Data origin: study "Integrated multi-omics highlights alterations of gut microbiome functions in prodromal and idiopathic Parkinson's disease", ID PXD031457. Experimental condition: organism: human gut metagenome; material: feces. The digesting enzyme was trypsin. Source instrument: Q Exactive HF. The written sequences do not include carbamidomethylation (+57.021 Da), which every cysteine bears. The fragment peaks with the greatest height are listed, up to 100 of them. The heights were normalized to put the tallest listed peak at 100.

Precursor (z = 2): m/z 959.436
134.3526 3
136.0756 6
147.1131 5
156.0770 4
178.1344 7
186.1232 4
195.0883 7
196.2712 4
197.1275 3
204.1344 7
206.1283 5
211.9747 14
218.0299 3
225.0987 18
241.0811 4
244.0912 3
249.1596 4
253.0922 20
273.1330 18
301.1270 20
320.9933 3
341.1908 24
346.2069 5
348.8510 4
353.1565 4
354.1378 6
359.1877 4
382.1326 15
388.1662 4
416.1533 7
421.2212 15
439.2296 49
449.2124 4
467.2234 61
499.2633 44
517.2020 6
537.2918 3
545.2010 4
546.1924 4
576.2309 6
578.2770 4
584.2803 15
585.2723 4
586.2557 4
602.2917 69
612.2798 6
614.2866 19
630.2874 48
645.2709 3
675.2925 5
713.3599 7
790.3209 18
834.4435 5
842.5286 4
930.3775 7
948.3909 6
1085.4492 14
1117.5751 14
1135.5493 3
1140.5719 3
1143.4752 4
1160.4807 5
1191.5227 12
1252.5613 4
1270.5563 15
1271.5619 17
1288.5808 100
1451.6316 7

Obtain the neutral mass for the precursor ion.
From (m/z − 1.00728) × 2 we get 1916.857 Da.

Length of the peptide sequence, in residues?
The peptide has 17 residues.

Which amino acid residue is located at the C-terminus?
Lysine, i.e. K.

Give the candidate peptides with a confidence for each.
{"LTDHYPGYEEVDGTHGK": "99%"}

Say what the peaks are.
[(1288.5808, "y12"), (602.2917, "a5"), (467.2234, "b4"), (439.2296, "a4"), (630.2874, "b5"), (499.2633, "y5"), (341.1908, "y3"), (253.0922, "int(DH)"), (301.1270, "int(HY)"), (614.2866, "y6"), (273.1330, "int(HY-CO)"), (225.0987, "int(DH-CO)"), (1271.5619, "y12-NH3"), (1270.5563, "y12-H2O"), (1191.5227, "y11"), (195.0883, "int(HG)"), (204.1344, "y2"), (1451.6316, "y13"), (713.3599, "y7"), (416.1533, "int(DHY)"), (576.2309, "int(PGYEE)"), (612.2798, "b5-H2O"), (354.1378, "int(TDH)"), (136.0756, "immonium Y"), (517.2020, "int(TDHY)"), (675.2925, "int(PGYEEV)"), (147.1131, "y1"), (449.2124, "b4-H2O"), (353.1565, "int(GTHG)"), (186.1232, "y2-H2O"), (197.1275, "b2-H2O")]

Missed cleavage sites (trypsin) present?
Missed cleavages: none.

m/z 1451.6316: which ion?
Assignment for m/z 1451.6316: y13, i.e. the last 13 residues (YPGYEEVDGTHGK), charge 1+.

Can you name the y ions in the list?
y1, y2, y3, y5, y6, y7, y11, y12 and y13.

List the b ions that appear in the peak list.
b4 and b5.